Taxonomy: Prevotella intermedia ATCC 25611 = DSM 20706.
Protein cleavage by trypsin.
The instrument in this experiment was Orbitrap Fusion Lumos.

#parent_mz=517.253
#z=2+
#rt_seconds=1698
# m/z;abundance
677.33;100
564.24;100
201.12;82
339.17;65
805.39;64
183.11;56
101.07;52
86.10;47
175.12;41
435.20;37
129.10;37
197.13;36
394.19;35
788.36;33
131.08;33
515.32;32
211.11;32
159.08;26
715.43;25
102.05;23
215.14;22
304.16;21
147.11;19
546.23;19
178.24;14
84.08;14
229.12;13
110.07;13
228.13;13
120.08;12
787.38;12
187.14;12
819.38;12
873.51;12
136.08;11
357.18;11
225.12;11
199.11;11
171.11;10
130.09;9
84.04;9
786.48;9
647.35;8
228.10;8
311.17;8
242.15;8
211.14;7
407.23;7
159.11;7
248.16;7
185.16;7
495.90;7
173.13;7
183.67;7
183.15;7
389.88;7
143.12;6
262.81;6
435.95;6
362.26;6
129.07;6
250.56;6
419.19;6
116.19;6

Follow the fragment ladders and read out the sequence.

From precursor m/z 517.253 and charge 2+, the neutral mass comes to 1032.491 Da.

y ions in order from the C-terminus, measured from water plus a proton (19.018):
y1 175.12: +156.10 = R
y2 304.16: +129.04 = E
y3 435.20: +131.04 = M
y4 564.24: +129.04 = E
y5 677.33: +113.09 = L/I
y6 805.39: +128.06 = Q
How far from the last y ion to MH+? 228.11 = a mass that would fit D + L/I, or E + V, or M + P

b series, reading in from the N-terminus, initial value a proton (1.007):
b2 229.12: +228.11 = a mass that would fit D + L/I, or E + V, or M + P
b3 357.18: +128.06 = Q

The steps fix [228.11]QLEMER, where a mass stands for residues that they leave open. Read L as L or I.

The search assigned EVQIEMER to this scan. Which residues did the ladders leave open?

228.11: EV, 228.111 by calculation
Its calculated mass is 1032.491 Da, and the precursor gives 1032.491.

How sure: almost certain, 99%
Interpreted peaks: 677.33 [y5], 564.24 [y4], 201.12 [a2], 339.17 [y5^2], 805.39 [y6], 101.07 [Q immonium], 86.10 [L/I immonium], 175.12 [y1], 435.20 [y3], 394.19 [y6-H2O^2], 788.36 [y6-NH3], 211.11 [b2-H2O], 102.05 [a1], 304.16 [y2], 546.23 [y4-H2O], 229.12 [b2], 228.13 [internal-VQ], 787.38 [y6-H2O], 357.18 [b3], 84.04 [E-H2O immonium], 242.15 [internal-QI]
Likely also present: SASASLPLGTK [z=2] - 147.11 [y1], 159.08 [b2], 248.16 [y2], 515.32 [y5], 715.43 [y7], 786.48 [y8], 873.51 [y9]